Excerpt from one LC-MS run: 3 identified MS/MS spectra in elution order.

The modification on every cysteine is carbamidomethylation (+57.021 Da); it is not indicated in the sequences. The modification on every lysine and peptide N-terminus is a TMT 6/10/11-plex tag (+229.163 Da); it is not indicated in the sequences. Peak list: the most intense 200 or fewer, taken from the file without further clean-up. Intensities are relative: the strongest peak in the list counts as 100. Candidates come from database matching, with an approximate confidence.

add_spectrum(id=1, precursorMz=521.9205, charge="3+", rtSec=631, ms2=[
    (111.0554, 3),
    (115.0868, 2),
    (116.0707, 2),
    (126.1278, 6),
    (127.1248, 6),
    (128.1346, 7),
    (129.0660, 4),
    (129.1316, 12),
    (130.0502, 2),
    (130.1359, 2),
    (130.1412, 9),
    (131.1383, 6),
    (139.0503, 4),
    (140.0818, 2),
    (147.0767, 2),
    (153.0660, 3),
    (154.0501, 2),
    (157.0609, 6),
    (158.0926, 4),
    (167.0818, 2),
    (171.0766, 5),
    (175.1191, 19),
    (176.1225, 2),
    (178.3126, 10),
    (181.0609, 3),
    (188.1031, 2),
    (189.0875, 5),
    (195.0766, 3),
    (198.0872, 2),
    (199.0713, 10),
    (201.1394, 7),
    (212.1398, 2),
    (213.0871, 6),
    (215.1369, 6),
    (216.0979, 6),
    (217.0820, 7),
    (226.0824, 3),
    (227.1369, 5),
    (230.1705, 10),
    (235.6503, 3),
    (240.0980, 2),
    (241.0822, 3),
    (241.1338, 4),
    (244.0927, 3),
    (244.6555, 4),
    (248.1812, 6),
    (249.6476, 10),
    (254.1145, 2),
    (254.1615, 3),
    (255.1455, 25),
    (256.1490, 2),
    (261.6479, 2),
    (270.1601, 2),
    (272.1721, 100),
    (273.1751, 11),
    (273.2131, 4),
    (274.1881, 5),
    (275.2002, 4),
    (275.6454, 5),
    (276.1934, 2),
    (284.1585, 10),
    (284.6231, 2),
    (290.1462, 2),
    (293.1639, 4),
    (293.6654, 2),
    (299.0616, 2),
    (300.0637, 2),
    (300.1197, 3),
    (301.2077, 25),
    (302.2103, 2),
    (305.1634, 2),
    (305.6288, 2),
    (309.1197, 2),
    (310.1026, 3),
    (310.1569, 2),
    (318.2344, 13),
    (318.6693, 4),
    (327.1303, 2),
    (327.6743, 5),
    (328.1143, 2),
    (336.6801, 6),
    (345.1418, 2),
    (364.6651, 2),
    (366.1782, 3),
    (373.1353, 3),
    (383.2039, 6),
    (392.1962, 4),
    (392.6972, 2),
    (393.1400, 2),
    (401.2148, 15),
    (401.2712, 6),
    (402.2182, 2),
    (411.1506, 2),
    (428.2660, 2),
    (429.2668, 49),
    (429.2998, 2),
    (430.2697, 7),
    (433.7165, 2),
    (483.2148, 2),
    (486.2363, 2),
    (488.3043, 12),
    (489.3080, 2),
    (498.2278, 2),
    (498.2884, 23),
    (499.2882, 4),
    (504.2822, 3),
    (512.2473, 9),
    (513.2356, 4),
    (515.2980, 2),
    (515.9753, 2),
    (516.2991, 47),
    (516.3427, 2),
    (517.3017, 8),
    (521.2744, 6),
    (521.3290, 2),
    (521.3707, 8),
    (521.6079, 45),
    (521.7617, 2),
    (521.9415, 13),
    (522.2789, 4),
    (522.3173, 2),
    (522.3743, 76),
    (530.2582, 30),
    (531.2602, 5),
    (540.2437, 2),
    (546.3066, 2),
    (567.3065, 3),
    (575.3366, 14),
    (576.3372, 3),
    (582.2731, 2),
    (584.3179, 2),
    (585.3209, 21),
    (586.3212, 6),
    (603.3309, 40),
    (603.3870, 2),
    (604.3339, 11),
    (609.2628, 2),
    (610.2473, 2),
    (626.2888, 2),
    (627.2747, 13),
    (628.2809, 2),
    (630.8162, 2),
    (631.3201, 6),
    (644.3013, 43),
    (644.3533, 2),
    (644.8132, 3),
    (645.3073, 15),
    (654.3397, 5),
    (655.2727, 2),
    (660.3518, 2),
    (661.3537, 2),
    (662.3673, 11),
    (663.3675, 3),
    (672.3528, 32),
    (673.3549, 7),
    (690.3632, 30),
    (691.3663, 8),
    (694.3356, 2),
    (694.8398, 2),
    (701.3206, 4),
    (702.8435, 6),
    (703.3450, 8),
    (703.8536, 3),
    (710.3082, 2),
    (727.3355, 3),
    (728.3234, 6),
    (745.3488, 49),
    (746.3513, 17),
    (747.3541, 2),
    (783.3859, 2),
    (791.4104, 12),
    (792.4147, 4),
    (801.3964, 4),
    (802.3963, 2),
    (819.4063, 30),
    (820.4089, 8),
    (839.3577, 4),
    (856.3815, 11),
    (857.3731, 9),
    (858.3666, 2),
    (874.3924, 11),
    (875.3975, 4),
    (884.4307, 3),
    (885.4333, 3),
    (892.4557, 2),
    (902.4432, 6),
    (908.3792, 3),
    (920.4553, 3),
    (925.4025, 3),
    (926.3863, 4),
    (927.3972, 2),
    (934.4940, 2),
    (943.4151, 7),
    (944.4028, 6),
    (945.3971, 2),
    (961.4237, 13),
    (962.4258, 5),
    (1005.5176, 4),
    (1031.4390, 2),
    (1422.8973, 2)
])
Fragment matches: [(126.1278, "tag reporter"), (127.1248, "tag reporter"), (128.1346, "tag reporter"), (129.1316, "tag reporter"), (130.1359, "tag reporter"), (130.1412, "tag reporter"), (131.1383, "tag reporter"), (158.0926, "y1-NH3"), (175.1191, "y1"), (176.1225, "y1 13C"), (188.1031, "int(QS-CO)"), (189.0875, "int(SE-CO)"), (198.0872, "int(QS-H2O)"), (199.0713, "int(SE-H2O)"), (216.0979, "int(QS)"), (217.0820, "int(SE)"), (226.0824, "int(NE-H2O)"), (230.1705, "tag ion"), (244.0927, "int(NE)"), (254.1615, "y2-H2O"), (255.1455, "y2-NH3"), (256.1490, "y2-NH3 13C"), (272.1721, "y2"), (273.1751, "y2 13C"), (273.2131, "a1"), (301.2077, "b1"), (302.2103, "b1 13C"), (327.1303, "int(ETN-H2O)"), (345.1418, "int(ETN)"), (364.6651, "y6-NH3^2"), (373.1353, "int(NEE)"), (383.2039, "y3-H2O"), (401.2148, "y3"), (401.2712, "a2"), (402.2182, "y3 13C"), (429.2668, "b2"), (430.2697, "b2 13C"), (488.3043, "a3"), (489.3080, "a3 13C"), (498.2884, "b3-H2O"), (499.2882, "b3-H2O 13C"), (512.2473, "y4-H2O"), (513.2356, "y4-NH3"), (516.2991, "b3"), (517.3017, "b3 13C"), (530.2582, "y4"), (531.2602, "y4 13C"), (575.3366, "a4"), (576.3372, "a4 13C"), (585.3209, "b4-H2O"), (586.3212, "b4-H2O 13C"), (603.3309, "b4"), (604.3339, "b4 13C"), (626.2888, "y5-H2O"), (627.2747, "y5-NH3"), (628.2809, "y5-NH3 13C"), (644.3013, "y5"), (645.3073, "y5 13C"), (662.3673, "a5"), (663.3675, "a5 13C"), (672.3528, "b5-H2O"), (673.3549, "b5-H2O 13C"), (690.3632, "b5"), (691.3663, "b5 13C"), (727.3355, "y6-H2O"), (728.3234, "y6-NH3"), (745.3488, "y6"), (746.3513, "y6 13C"), (747.3541, "y6 13C2"), (791.4104, "a6"), (792.4147, "a6 13C"), (801.3964, "b6-H2O"), (802.3963, "b6-H2O 13C"), (819.4063, "b6"), (820.4089, "b6 13C"), (856.3815, "y7-H2O"), (857.3731, "y7-NH3"), (874.3924, "y7"), (875.3975, "y7 13C"), (892.4557, "a7"), (902.4432, "b7-H2O"), (920.4553, "b7"), (943.4151, "y8-H2O"), (944.4028, "y8-NH3"), (961.4237, "y8"), (962.4258, "y8 13C"), (1031.4390, "y9-NH3")]
Proposed sequence: AQSSSETNEEPR (prob. 0.99)
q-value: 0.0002

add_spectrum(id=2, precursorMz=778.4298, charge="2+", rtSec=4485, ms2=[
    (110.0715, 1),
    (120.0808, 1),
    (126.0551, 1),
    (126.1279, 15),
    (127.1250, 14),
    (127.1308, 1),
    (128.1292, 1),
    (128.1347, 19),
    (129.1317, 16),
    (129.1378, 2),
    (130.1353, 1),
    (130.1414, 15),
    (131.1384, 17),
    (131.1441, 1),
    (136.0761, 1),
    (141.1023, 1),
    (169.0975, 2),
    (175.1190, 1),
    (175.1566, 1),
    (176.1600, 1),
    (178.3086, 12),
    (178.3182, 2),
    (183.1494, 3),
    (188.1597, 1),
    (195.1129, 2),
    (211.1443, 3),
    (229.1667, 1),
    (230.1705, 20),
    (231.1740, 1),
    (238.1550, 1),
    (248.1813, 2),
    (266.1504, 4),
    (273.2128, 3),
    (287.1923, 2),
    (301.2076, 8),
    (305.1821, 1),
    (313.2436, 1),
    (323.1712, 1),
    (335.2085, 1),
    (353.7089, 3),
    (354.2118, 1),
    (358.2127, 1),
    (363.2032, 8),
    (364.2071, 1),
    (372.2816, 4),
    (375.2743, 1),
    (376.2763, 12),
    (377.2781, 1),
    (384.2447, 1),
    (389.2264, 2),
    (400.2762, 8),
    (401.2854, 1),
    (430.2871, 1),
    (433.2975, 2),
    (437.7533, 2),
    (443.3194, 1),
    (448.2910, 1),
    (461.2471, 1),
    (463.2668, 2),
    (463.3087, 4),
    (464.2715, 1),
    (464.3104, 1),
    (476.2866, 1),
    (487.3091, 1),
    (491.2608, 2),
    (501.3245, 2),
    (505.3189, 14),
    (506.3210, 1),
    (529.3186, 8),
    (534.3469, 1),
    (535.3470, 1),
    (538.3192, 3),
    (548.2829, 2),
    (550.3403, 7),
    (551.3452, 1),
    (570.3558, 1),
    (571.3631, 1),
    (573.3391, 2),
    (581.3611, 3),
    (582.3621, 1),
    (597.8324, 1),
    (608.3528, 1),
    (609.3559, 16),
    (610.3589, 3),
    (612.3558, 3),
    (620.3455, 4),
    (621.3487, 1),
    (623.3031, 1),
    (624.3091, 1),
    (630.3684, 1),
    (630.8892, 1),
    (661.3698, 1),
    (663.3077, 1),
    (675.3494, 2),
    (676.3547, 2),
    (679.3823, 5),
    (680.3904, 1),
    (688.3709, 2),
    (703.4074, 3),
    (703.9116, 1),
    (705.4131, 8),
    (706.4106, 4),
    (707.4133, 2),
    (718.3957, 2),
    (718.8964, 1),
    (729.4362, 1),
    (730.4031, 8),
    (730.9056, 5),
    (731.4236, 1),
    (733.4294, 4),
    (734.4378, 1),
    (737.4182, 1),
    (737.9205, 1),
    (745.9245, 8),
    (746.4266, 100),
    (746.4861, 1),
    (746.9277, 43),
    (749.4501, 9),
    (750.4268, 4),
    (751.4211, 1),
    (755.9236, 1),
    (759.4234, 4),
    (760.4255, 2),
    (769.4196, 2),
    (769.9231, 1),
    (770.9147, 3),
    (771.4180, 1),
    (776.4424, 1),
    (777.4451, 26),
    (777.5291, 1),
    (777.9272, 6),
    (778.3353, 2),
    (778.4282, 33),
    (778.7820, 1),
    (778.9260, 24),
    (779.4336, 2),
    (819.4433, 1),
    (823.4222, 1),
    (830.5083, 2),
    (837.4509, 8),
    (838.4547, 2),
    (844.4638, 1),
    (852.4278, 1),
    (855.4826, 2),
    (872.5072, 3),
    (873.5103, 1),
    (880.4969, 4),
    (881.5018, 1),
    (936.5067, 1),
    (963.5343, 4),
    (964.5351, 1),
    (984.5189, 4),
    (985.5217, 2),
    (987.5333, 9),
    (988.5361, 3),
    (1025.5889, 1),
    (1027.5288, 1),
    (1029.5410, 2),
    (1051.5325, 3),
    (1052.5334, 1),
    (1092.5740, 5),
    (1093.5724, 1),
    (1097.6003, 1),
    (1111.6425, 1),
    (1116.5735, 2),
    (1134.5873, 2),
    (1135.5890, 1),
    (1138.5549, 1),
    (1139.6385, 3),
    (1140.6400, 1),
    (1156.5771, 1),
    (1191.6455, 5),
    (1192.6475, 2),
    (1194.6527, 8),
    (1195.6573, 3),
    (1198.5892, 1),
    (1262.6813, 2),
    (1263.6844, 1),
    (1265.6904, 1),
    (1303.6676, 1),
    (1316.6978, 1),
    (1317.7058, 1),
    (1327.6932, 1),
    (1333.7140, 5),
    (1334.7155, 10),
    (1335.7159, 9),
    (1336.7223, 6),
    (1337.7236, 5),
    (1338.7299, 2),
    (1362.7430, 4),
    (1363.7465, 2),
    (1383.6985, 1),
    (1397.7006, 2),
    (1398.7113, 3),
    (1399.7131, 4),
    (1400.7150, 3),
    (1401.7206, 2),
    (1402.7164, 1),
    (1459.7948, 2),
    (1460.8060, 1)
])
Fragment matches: [(120.0808, "immonium F"), (126.1279, "tag reporter"), (127.1250, "tag reporter"), (127.1308, "tag reporter"), (128.1292, "tag reporter"), (128.1347, "tag reporter"), (129.1317, "tag reporter"), (129.1378, "tag reporter"), (130.1353, "tag reporter"), (130.1414, "tag reporter"), (131.1384, "tag reporter"), (131.1441, "tag reporter"), (230.1705, "tag ion"), (231.1740, "tag ion 13C"), (273.2128, "a1"), (301.2076, "b1"), (358.2127, "y4-H2O^2"), (372.2816, "a2"), (376.2763, "y1"), (377.2781, "y1 13C"), (400.2762, "b2"), (487.3091, "y2-H2O"), (501.3245, "a3"), (505.3189, "y2"), (506.3210, "y2 13C"), (529.3186, "b3"), (612.3558, "b4-CH4SO"), (620.3455, "y3"), (621.3487, "y3 13C"), (676.3547, "b4"), (733.4294, "y4"), (734.4378, "y4 13C"), (746.4266, "prec-CH4SO^2"), (746.9277, "prec-CH4SO^2 13C"), (759.4234, "b5-CH4SO"), (760.4255, "b5-CH4SO 13C"), (769.4196, "prec-H2O^2"), (769.9231, "prec-H2O^2 13C"), (778.4282, "prec^2"), (778.9260, "prec^2 13C"), (779.4336, "prec^2 13C2"), (823.4222, "b5"), (872.5072, "b6-CH4SO"), (873.5103, "b6-CH4SO 13C"), (880.4969, "y5"), (881.5018, "y5 13C"), (936.5067, "b6"), (963.5343, "y6-CH4SO"), (964.5351, "y6-CH4SO 13C"), (987.5333, "b7-CH4SO"), (988.5361, "b7-CH4SO 13C"), (1027.5288, "y6"), (1051.5325, "b7"), (1052.5334, "b7 13C"), (1092.5740, "y7-CH4SO"), (1093.5724, "y7-CH4SO 13C"), (1116.5735, "b8-CH4SO"), (1156.5771, "y7"), (1191.6455, "y8-CH4SO"), (1192.6475, "y8-CH4SO 13C")]
Proposed sequence: AVEM(ox)FIDEK (prob. 0.99)
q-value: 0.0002

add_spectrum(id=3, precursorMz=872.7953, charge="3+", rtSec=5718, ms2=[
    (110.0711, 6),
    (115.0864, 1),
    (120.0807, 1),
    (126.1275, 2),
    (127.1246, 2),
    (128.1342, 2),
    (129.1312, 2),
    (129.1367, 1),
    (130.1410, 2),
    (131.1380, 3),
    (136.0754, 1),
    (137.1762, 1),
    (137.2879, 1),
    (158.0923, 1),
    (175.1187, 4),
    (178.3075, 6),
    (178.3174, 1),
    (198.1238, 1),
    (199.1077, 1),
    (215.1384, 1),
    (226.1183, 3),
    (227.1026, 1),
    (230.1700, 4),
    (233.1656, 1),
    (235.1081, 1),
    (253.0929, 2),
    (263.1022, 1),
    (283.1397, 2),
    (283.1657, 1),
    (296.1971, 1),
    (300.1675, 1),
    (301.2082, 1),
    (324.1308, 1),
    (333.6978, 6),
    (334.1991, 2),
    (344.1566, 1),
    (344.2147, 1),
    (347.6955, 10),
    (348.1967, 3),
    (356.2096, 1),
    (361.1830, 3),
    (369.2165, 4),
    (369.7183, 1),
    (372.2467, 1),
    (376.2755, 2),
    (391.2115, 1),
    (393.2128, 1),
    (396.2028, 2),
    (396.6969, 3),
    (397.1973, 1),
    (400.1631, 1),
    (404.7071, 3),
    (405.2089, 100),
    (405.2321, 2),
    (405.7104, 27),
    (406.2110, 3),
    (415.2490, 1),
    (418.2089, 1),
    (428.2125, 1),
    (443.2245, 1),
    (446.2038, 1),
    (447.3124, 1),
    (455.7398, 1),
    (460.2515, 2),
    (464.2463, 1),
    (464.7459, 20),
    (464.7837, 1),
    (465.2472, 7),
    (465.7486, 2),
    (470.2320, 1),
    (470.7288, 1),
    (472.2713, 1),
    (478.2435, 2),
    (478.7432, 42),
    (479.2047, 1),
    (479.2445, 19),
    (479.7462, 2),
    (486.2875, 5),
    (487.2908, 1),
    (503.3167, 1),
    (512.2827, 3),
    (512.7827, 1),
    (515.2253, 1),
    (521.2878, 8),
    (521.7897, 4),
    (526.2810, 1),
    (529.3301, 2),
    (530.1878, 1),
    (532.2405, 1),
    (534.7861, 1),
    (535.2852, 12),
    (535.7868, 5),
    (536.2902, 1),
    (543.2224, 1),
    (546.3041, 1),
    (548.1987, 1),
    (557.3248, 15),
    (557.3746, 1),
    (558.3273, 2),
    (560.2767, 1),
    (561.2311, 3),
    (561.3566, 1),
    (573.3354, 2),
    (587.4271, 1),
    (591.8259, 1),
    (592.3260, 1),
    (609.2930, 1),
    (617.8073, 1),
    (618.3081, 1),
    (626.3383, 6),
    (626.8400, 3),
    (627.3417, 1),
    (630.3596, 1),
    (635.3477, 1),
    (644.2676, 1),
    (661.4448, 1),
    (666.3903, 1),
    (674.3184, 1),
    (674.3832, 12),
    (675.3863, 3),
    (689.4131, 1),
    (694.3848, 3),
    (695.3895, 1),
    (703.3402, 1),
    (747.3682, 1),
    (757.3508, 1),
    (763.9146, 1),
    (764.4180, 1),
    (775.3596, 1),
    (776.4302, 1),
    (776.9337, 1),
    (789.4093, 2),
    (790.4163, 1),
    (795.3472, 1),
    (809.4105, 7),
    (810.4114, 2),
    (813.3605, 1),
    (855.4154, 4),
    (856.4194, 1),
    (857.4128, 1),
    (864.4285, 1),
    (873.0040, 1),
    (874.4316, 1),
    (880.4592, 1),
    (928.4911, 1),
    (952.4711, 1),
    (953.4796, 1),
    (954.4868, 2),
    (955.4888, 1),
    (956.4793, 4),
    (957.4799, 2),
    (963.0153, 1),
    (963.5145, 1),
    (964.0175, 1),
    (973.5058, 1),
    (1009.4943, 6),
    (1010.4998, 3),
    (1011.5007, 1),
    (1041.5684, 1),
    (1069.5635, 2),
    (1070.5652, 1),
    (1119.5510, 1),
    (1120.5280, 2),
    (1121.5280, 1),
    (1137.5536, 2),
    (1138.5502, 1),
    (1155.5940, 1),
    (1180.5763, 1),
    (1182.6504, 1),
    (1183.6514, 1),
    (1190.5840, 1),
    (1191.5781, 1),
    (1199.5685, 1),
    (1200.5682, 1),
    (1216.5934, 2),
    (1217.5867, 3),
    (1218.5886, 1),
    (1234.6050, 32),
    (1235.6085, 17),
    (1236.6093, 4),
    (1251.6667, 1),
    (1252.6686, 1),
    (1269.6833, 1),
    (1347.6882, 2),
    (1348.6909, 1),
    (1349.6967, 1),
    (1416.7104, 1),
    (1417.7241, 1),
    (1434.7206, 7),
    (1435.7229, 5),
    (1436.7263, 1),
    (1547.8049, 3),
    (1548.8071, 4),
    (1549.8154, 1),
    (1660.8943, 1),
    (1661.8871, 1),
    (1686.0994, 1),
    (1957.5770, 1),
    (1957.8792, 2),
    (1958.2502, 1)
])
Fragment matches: [(110.0711, "immonium H"), (120.0807, "immonium F"), (126.1275, "tag reporter"), (127.1246, "tag reporter"), (128.1342, "tag reporter"), (129.1312, "tag reporter"), (129.1367, "tag reporter"), (130.1410, "tag reporter"), (131.1380, "tag reporter"), (136.0754, "immonium Y"), (158.0923, "y1-NH3"), (175.1187, "y1"), (198.1238, "int(PQ-CO)"), (215.1384, "int(TL)"), (226.1183, "int(PQ)"), (230.1700, "tag ion"), (235.1081, "int(DF-CO)"), (253.0929, "int(HD)"), (263.1022, "int(DF)"), (283.1397, "int(PQG)"), (301.2082, "b1"), (324.1308, "int(AHD)"), (344.1566, "y3-NH3"), (347.6955, "b5^2"), (348.1967, "b5^2 13C"), (361.1830, "y3"), (372.2467, "b2"), (396.2028, "b6-H2O^2"), (396.6969, "b6-NH3^2"), (397.1973, "b6-NH3^2 13C"), (400.1631, "int(HDF)"), (405.2089, "b6^2"), (405.7104, "b6^2 13C"), (406.2110, "b6^2 13C2"), (443.2245, "y4-NH3"), (446.2038, "int(PQGY)"), (460.2515, "y4"), (470.2320, "b7-NH3^2"), (478.7432, "b7^2"), (479.2445, "b7^2 13C"), (479.7462, "b7^2 13C2"), (486.2875, "b3"), (487.2908, "b3 13C"), (526.2810, "b8-H2O^2"), (529.3301, "a4"), (535.2852, "b8^2"), (535.7868, "b8^2 13C"), (536.2902, "b8^2 13C2"), (557.3248, "b4"), (558.3273, "b4 13C"), (560.2767, "y10-H2O^2"), (561.2311, "int(PQGYD)"), (573.3354, "y5"), (591.8259, "b9^2"), (592.3260, "b9^2 13C"), (609.2930, "y11-NH3^2"), (617.8073, "y11^2"), (618.3081, "y11^2 13C"), (626.3383, "b10-H2O^2"), (626.8400, "b10-H2O^2 13C"), (627.3417, "b10-H2O^2 13C2"), (635.3477, "b10^2"), (666.3903, "a5"), (674.3832, "y6"), (675.3863, "y6 13C"), (694.3848, "b5"), (695.3895, "b5 13C"), (789.4093, "y7"), (790.4163, "y7 13C"), (809.4105, "b6"), (810.4114, "b6 13C"), (952.4711, "y8"), (953.4796, "y8 13C"), (956.4793, "b7"), (957.4799, "b7 13C"), (1009.4943, "y9"), (1010.4998, "y9 13C"), (1011.5007, "y9 13C2"), (1041.5684, "a8"), (1069.5635, "b8"), (1070.5652, "b8 13C"), (1119.5510, "y10-H2O"), (1120.5280, "y10-NH3"), (1121.5280, "y10-NH3 13C"), (1137.5536, "y10"), (1138.5502, "y10 13C"), (1182.6504, "b9"), (1183.6514, "b9 13C"), (1216.5934, "y11-H2O"), (1217.5867, "y11-NH3"), (1218.5886, "y11-NH3 13C"), (1234.6050, "y11"), (1235.6085, "y11 13C"), (1236.6093, "y11 13C2"), (1251.6667, "b10-H2O"), (1252.6686, "b10-H2O 13C"), (1269.6833, "b10"), (1347.6882, "y12"), (1348.6909, "y12 13C"), (1349.6967, "y12 13C2"), (1416.7104, "y13-H2O"), (1417.7241, "y13-H2O 13C"), (1434.7206, "y13"), (1435.7229, "y13 13C"), (1436.7263, "y13 13C2"), (1547.8049, "y14"), (1548.8071, "y14 13C"), (1549.8154, "y14 13C2"), (1660.8943, "y15"), (1661.8871, "y15 13C")]
Proposed sequence: AANAHDFIISLPQGYDTLVGER (prob. 0.99)
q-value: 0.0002

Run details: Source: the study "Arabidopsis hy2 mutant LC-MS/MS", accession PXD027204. In terms of species, the sample is from Arabidopsis thaliana. Digest: trypsin. Instrument and fragmentation method: Orbitrap Fusion Lumos, HCD.